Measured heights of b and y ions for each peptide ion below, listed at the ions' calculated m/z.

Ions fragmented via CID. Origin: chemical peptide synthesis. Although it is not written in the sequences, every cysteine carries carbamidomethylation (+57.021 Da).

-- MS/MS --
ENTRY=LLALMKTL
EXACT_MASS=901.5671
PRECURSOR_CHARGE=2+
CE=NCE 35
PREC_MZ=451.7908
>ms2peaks
peak 132.102 4 = y1, peak 227.175 43 = b2, peak 233.150 8 = y2, peak 298.213 15 = b3, peak 303.188 2 = y5++,
peak 335.720 2 = b6++, peak 338.707 13 = y6++, peak 361.245 9 = y3, peak 386.243 24 = b7++, peak 395.249 12 = y7++,
peak 411.297 11 = b4, peak 492.285 22 = y4, peak 542.337 7 = b5, peak 605.369 16 = y5, peak 670.432 8 = b6,
peak 676.406 100 = y6, peak 771.480 19 = b7, peak 789.490 5 = y7

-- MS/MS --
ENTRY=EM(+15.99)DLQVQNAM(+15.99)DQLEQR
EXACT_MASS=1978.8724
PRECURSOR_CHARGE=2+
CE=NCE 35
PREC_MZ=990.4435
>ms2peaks
peak 303.178 13 = y2, peak 392.112 2 = b3, peak 432.220 29 = y3, peak 503.735 2 = y8++, peak 505.196 6 = b4,
peak 545.304 27 = y4, peak 633.255 11 = b5, peak 673.363 29 = y5, peak 674.320 10 = y11++, peak 732.323 22 = b6,
peak 738.349 10 = y12++, peak 788.390 41 = y6, peak 794.891 9 = y13++, peak 852.404 5 = y14++, peak 860.382 14 = b7,
peak 925.922 3 = y15++, peak 935.425 40 = y7, peak 974.425 11 = b8, peak 1006.462 41 = y8, peak 1045.462 8 = b9,
peak 1120.505 95 = y9, peak 1192.497 8 = b10, peak 1248.564 100 = y10, peak 1307.524 10 = b11, peak 1347.632 83 = y11,
peak 1435.583 6 = b12, peak 1475.691 24 = y12, peak 1548.667 9 = b13, peak 1588.775 3 = y13, peak 1677.709 8 = b14,
peak 1703.802 4 = y14, peak 1805.768 6 = b15

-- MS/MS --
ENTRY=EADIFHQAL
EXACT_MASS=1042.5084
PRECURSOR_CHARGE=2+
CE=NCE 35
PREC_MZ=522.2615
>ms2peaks
peak 201.087 6 = b2, peak 203.139 7 = y2, peak 316.114 5 = b3, peak 331.198 6 = y3, peak 364.708 5 = y6++,
peak 421.196 2 = b7++, peak 422.222 8 = y7++, peak 429.198 10 = b4, peak 456.714 37 = b8++, peak 457.740 11 = y8++,
peak 468.257 26 = y4, peak 576.266 4 = b5, peak 615.325 100 = y5, peak 713.325 3 = b6, peak 728.409 10 = y6,
peak 841.384 2 = b7, peak 843.436 14 = y7, peak 912.421 12 = b8

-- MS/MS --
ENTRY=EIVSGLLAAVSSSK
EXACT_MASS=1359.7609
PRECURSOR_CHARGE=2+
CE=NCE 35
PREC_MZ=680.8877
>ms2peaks
peak 234.145 5 = y2, peak 243.134 11 = b2, peak 321.177 44 = y3, peak 325.179 1 = y7++, peak 342.202 7 = b3,
peak 408.209 73 = y4, peak 429.234 4 = b4, peak 486.256 3 = b5, peak 507.277 41 = y5, peak 510.290 4 = y11++,
peak 559.824 20 = y12++, peak 578.314 78 = y6, peak 599.340 21 = b6, peak 649.352 100 = y7, peak 712.424 29 = b7,
peak 762.436 91 = y8, peak 783.461 32 = b8, peak 854.498 26 = b9, peak 875.520 17 = y9, peak 932.541 39 = y10,
peak 953.567 45 = b10, peak 1019.573 66 = y11, peak 1040.599 43 = b11, peak 1118.642 40 = y12, peak 1127.631 1 = b12

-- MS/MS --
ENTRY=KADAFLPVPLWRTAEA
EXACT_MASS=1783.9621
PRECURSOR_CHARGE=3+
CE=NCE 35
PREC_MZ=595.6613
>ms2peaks
peak 219.098 3 = y2, peak 372.208 24 = b7++, peak 391.182 3 = y4, peak 421.742 15 = b8++, peak 470.269 9 = b9++,
peak 472.253 100 = y8++, peak 526.811 6 = b10++, peak 533.272 2 = b5, peak 547.283 5 = y5, peak 570.314 7 = y10++,
peak 619.850 7 = b11++, peak 626.856 2 = y11++, peak 646.356 18 = b6, peak 697.901 14 = b12++, peak 700.390 1 = y12++,
peak 733.363 14 = y6, peak 748.425 6 = b13++, peak 783.943 45 = b14++, peak 842.477 63 = b8, peak 846.447 3 = y7,
peak 848.464 31 = b15++, peak 943.500 26 = y8

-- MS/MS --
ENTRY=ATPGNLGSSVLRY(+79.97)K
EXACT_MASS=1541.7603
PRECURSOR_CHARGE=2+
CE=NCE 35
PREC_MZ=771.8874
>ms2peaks
peak 390.142 7 = y2, peak 466.734 1 = y7++, peak 546.244 2 = y3, peak 608.808 2 = y10++, peak 637.319 11 = y11++,
peak 659.328 3 = y4, peak 685.845 100 = y12++, peak 698.347 2 = b8, peak 736.369 3 = y13++, peak 758.396 1 = y5,
peak 845.428 2 = y6, peak 932.460 2 = y7, peak 989.482 10 = y8, peak 1102.566 3 = y9, peak 1273.630 2 = y11,
peak 1370.683 1 = y12

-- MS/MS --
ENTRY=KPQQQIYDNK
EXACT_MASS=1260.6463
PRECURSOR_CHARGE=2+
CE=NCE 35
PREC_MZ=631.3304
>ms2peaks
peak 226.155 16 = b2, peak 261.156 66 = y2, peak 305.669 2 = b5++, peak 326.669 2 = y5++, peak 362.211 5 = b6++,
peak 376.183 11 = y3, peak 390.698 2 = y6++, peak 443.743 17 = b7++, peak 454.727 3 = y7++, peak 482.272 3 = b4,
peak 501.256 5 = b8++, peak 539.246 35 = y4, peak 558.278 28 = b9++, peak 567.283 50 = y9++, peak 610.331 21 = b5,
peak 652.330 4 = y5, peak 723.415 28 = b6, peak 886.478 28 = b7, peak 908.447 18 = y7, peak 1001.505 100 = b8,
peak 1036.506 11 = y8, peak 1115.548 48 = b9, peak 1133.559 30 = y9